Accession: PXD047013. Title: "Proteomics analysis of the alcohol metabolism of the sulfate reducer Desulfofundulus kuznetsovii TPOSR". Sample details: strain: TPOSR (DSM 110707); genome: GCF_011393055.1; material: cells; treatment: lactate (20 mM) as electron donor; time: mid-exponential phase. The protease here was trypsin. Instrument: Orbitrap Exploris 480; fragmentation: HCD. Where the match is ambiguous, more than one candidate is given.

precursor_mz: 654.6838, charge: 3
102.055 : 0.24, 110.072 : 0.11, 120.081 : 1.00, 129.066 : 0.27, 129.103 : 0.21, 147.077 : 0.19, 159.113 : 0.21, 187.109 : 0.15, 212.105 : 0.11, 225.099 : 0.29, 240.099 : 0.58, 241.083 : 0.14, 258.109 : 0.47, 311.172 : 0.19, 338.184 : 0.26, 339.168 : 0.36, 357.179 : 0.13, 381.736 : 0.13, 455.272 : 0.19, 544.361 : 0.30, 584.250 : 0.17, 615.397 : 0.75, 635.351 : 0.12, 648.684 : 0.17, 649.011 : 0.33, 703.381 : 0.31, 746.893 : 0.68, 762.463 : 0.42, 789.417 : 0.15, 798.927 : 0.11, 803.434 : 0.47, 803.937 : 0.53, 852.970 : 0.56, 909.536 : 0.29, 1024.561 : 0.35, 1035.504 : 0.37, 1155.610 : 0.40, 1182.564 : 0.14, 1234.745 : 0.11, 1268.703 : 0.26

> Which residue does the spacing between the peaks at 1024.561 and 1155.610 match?
Taking the difference yields 131.049, in agreement with methionine (M), residue mass 131.040.

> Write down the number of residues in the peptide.
Number of residues: 16.

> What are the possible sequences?
EQVISHLMDFFAQRLK
Probability correct: 99%

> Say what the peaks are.
102.055 -> a1; 110.072 -> imm(H); 120.081 -> imm(F); 129.103 -> y1-H2O; 225.099 -> internal SH; 240.099 -> b2-H2O; 241.083 -> b2-NH3; 258.109 -> b2; 338.184 -> internal ISH; 339.168 -> b3-H2O; 357.179 -> b3; 381.736 -> y6 2+; 455.272 -> y7 2+; 544.361 -> y4; 615.397 -> y5; 648.684 -> p-H2O 3+; 649.011 -> p-NH3 3+; 703.381 -> y11 2+; 746.893 -> y12 2+; 762.463 -> y6; 803.434 -> y13 2+; 803.937 -> y13 2+ isotope; 852.970 -> y14 2+; 909.536 -> y7; 1024.561 -> y8; 1035.504 -> b9-H2O; 1155.610 -> y9; 1182.564 -> b10-H2O; 1268.703 -> y10

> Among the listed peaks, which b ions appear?
b2 and b3.

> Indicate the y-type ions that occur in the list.
y4, y5, y6, y7, y8, y9, y10, y11, y12, y13 and y14.

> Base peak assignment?
The peak at m/z 120.081 is assigned to imm(F), which represents the immonium ion of phenylalanine.